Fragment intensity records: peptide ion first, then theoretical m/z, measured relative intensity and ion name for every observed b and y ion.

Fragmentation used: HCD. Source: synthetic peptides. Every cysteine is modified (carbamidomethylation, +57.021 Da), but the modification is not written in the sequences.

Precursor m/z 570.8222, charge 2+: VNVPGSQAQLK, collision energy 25
{214.119, 69} b(2), {313.187, 25} b(3), {414.732, 31} y(8) 2+, {464.267, 13} y(9) 2+, {682.352, 1} b(7), {731.405, 6} y(7), {828.457, 100} y(8), {927.526, 6} y(9)

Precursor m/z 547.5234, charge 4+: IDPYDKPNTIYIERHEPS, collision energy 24
{203.103, 9} y(2), {229.118, 31} b(2), {313.156, 1} y(5) 2+, {515.751, 1} y(8) 2+, {566.953, 2} y(14) 3+, {621.307, 6} y(15) 3+, {653.658, 100} y(16) 3+, {692.001, 13} y(17) 3+, {728.365, 2} y(12) 2+, {849.926, 2} y(14) 2+

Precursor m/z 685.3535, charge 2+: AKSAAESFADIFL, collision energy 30
{132.102, 11} y(1), {200.139, 5} b(2), {279.170, 100} y(2), {287.171, 2} b(3), {358.208, 4} b(4), {429.246, 5} b(5), {432.217, 2} b(9) 2+, {489.730, 19} b(10) 2+, {546.272, 5} b(11) 2+, {558.288, 11} b(6)
{619.806, 2} b(12) 2+, {645.320, 6} b(7), {792.389, 8} b(8), {863.426, 9} b(9), {978.453, 82} b(10), {1091.537, 68} b(11), {1238.605, 7} b(12)

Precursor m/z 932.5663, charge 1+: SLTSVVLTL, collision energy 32
{201.123, 57} b(2), {233.150, 46} y(2), {302.171, 59} b(3), {389.203, 27} b(4), {488.271, 100} b(5), {587.340, 73} b(6)

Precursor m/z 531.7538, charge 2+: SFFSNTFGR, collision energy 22
{232.140, 6} y(2), {235.108, 65} b(2), {379.209, 8} y(3), {382.176, 15} b(3), {414.704, 43} y(7) 2+, {469.208, 4} b(4), {480.257, 10} y(4), {488.238, 6} y(8) 2+, {594.299, 16} y(5), {681.331, 55} y(6)
{684.299, 2} b(6), {828.400, 100} y(7)

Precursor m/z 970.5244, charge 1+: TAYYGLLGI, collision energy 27
{173.092, 7} b(2), {189.123, 4} y(2), {302.207, 21} y(3), {336.155, 45} b(3), {415.292, 5} y(4), {472.313, 7} y(5), {499.219, 8} b(4), {556.240, 41} b(5), {635.376, 18} y(6), {669.324, 100} b(6)
{782.408, 41} b(7), {798.440, 8} y(7), {839.430, 11} b(8)

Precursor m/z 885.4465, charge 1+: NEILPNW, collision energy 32
{205.097, 4} y(1), {244.093, 66} b(2), {319.140, 30} y(2), {357.177, 74} b(3), {416.193, 100} y(3), {470.261, 3} b(4), {529.277, 13} y(4)